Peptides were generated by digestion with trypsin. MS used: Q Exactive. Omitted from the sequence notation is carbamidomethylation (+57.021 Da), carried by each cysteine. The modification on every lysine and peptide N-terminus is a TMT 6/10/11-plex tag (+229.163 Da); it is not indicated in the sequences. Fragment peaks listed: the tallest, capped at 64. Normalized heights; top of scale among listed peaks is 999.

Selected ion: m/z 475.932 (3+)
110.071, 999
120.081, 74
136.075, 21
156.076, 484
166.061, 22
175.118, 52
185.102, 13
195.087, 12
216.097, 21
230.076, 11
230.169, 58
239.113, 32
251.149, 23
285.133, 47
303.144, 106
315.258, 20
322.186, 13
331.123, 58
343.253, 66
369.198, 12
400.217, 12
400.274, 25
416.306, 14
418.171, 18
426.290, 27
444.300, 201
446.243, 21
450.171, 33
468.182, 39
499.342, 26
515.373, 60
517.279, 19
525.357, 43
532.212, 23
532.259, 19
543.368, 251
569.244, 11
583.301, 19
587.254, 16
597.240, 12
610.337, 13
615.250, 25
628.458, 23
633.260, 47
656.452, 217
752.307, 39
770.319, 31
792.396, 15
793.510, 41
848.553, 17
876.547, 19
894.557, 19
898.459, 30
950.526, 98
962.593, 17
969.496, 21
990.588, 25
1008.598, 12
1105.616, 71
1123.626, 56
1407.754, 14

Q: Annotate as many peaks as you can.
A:
156.08  y1
303.14  y2
418.17  y3
532.21  y4
633.26  y5
770.32  y6
343.25  b1
444.30  b2
543.37  b3
656.45  b4
793.51  b5
894.56  b6
1008.60  b7
1123.63  b8
285.13  y2-H2O
615.25  y5-H2O
752.31  y6-H2O
426.29  b2-H2O
525.36  b3-H2O
876.55  b6-H2O
990.59  b7-H2O
1105.62  b8-H2O
315.26  a1
416.31  a2
515.37  a3
628.46  a4
216.10  int TN
230.08  int ND
239.11  int HT
251.15  int LH
331.12  int TND
468.18  int HTND
110.07  imm. H
120.08  imm. F
230.17  cleaved tag

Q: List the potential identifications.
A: LTVLHTNDFH
P(correct): 90%
Also possible: none

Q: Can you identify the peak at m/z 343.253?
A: m/z 343.253: b1, the first residue (L), charge 1+.

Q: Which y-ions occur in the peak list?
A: y1, y2, y3, y4, y5 and y6.

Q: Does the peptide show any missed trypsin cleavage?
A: None were missed.